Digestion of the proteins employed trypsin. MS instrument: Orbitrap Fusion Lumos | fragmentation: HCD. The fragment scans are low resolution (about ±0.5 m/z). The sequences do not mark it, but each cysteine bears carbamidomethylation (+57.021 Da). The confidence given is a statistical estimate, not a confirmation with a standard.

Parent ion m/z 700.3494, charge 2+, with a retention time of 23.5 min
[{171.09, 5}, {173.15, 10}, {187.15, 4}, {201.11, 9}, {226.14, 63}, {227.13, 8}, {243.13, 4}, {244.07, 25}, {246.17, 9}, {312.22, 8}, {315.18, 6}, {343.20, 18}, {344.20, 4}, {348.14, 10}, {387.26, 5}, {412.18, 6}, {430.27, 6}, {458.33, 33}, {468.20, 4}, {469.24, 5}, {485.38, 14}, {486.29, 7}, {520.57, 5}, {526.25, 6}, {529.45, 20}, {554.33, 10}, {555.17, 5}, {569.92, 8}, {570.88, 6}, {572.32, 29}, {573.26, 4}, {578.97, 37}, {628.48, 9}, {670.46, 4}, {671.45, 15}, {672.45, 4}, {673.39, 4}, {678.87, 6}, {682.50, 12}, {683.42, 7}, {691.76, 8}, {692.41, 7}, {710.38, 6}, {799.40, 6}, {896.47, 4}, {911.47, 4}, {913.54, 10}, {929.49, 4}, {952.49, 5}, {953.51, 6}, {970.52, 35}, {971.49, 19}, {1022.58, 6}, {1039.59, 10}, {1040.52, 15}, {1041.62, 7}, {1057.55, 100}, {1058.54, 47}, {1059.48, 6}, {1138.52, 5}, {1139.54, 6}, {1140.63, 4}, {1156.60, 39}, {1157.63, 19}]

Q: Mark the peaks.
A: 1057.55 -> y10; 226.14 -> b2-H2O; 1058.54 -> y10 isotope; 1156.60 -> y11; 578.97 -> y11++; 970.52 -> y9; 572.32 -> y5; 244.07 -> b2; 529.45 -> y10++; 971.49 -> y9 isotope; 1157.63 -> y11 isotope; 343.20 -> b3; 671.45 -> y6; 1040.52 -> y10-NH3; 485.38 -> y4; 913.54 -> y8; 1039.59 -> y10-H2O; 554.33 -> y5-H2O; 348.14 -> y3; 628.48 -> y12++; 1041.62 -> y10-NH3 isotope; 953.51 -> y9-NH3; 430.27 -> b4; 799.40 -> y7; 315.18 -> a3; 412.18 -> b4-H2O; 469.24 -> b5-H2O; 1138.52 -> y11-H2O; 952.49 -> y9-H2O; 243.13 -> y2-H2O; 896.47 -> y8-NH3; 468.20 -> y4-NH3; 672.45 -> y6 isotope; 573.26 -> y5 isotope

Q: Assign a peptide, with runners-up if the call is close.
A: (+43.01)-TVVSGNQVSHSNK, probability 85%

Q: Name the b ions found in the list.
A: b2, b3 and b4.